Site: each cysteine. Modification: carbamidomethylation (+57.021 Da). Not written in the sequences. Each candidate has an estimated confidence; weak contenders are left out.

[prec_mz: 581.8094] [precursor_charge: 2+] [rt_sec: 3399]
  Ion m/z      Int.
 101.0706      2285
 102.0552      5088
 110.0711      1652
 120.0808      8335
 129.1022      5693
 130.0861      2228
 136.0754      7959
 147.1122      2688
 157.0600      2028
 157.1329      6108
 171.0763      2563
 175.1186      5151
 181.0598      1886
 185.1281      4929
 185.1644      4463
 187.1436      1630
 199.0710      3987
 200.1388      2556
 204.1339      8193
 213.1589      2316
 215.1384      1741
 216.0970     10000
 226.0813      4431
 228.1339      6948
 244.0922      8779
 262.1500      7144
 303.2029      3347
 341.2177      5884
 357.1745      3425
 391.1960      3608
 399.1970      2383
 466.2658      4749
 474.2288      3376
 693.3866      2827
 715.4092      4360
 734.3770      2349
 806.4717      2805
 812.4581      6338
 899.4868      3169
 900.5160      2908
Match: VLTDFIPDSR
Estimated confidence: near certain
PTMs: none; Chemical formula: C52H83N13O17; Error: +1.1 ppm; Matched intensity: 19%; Bonds covered: 5 of 9; Source protein: site-specific DNA-methyltransferase (adenine-specific) (HMPREF9195_00970, A0AA87TF81); Residues: 253-262; Precursor neutral mass: 1161.604 Da
Peak annotations: [(120.08, "immonium F"), (175.12, "y(1)"), (185.16, "a(2)"), (213.16, "b(2)"), (262.15, "y(2)"), (474.23, "y(4)"), (734.38, "y(6)")]
Likely co-fragmented peptide: NELLNIYVGK (2+, m/z 581.83): y(1) 147.11, y(2) 204.13, b(2) 244.09, y(3) 303.20, b(3) 357.17, y(4) 466.27, y(6) 693.39, y(7) 806.47

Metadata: Recorded for this sample: material: cell pellet. Protease: trypsin. The mass spectrometer was Q Exactive.